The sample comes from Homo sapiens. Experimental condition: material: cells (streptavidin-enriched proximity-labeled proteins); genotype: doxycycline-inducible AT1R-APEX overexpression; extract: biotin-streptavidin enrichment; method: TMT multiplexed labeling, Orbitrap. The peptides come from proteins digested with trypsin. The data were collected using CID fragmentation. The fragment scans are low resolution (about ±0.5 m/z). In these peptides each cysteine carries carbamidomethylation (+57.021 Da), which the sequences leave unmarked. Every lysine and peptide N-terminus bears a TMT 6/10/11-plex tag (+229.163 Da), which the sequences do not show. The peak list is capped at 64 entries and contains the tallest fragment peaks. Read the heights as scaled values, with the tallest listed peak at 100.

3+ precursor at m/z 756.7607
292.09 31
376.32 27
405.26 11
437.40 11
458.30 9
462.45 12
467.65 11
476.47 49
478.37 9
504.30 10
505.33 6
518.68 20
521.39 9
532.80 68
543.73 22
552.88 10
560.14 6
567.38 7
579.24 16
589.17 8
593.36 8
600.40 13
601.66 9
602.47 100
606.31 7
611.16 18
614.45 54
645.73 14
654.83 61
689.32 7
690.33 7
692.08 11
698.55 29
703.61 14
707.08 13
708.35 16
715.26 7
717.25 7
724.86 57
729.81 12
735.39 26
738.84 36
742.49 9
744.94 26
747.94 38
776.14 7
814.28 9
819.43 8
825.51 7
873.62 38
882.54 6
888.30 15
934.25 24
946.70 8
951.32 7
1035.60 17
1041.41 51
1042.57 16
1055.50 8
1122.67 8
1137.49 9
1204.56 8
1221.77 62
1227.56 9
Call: LTIQEHLYPAPSSPEK (0.99)
Molecular formula: C98[13C]8H168N22[15N]2O30
Theoretical neutral mass: 2267.2567 Da
Precursor mass error: +1.6 ppm
Intensity explained: 38%
Species: Homo sapiens
Observed mass: 2267.260 Da
Marked peaks: 376.32 is y1, 437.40 is y6 2+, 476.47 is b6 2+, 521.39 is y8 2+, 532.80 is b7 2+, 602.47 is y3, 614.45 is b8 2+, 698.55 is b10 2+, 873.62 is y6, 882.54 is b14 2+, 1041.41 is y8, 1042.57 is y8 13C, 1204.56 is y9, 1227.56 is b8